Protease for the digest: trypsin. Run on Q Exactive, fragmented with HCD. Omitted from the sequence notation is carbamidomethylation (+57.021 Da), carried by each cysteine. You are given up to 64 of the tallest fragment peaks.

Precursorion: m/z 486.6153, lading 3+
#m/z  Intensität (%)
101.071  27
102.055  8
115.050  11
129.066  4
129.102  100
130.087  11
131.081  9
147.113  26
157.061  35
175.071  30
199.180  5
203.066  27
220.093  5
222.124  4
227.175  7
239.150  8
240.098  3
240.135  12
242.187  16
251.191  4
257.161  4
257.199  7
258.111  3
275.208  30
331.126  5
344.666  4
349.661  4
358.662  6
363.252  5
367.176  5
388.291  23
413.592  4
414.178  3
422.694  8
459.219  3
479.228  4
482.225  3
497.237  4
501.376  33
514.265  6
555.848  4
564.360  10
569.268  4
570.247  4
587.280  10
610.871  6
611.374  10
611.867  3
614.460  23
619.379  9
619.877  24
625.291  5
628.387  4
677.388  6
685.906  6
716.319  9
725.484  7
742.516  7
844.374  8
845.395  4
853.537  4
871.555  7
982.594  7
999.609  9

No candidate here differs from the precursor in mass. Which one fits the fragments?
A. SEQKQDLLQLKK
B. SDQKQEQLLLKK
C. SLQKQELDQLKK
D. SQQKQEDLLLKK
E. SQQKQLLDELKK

Select B (SDQKQEQLLLKK). Matched ions (b and y): 7 for A, 21 for B, 4 for C, 10 for D and 4 for E.

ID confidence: firm
Marked peaks: immonium Q = 101.071 | immonium E = 102.055 | y1-H2O = 129.102 | y1-NH3 = 130.087 | y1 = 147.113 | a2 = 175.071 | int. LL-CO = 199.180 | b2 = 203.066 | int. LL = 227.175 | int. LK = 242.187 | y4^2 = 251.191 | int. QK = 257.161 | y2-H2O = 257.199 | y2 = 275.208 | b3 = 331.126 | b6-H2O^2 = 349.661 | b6^2 = 358.662 | y6-NH3^2 = 363.252 | y3 = 388.291 | b7-NH3^2 = 414.178 | b7^2 = 422.694 | b4 = 459.219 | b8^2 = 479.228 | y4 = 501.376 | int. QKQE = 514.265 | y9-NH3^2 = 555.848 | y9^2 = 564.360 | b5-H2O = 569.268 | b5-NH3 = 570.247 | b5 = 587.280 | y5 = 614.460 | y10-H2O^2 = 619.379 | y10-NH3^2 = 619.877 | y10^2 = 628.387 | y11-NH3^2 = 677.388 | y11^2 = 685.906 | b6 = 716.319 | y6-NH3 = 725.484 | y6 = 742.516 | b7 = 844.374 | y7-H2O = 853.537 | y7 = 871.555 | y8-NH3 = 982.594 | y8 = 999.609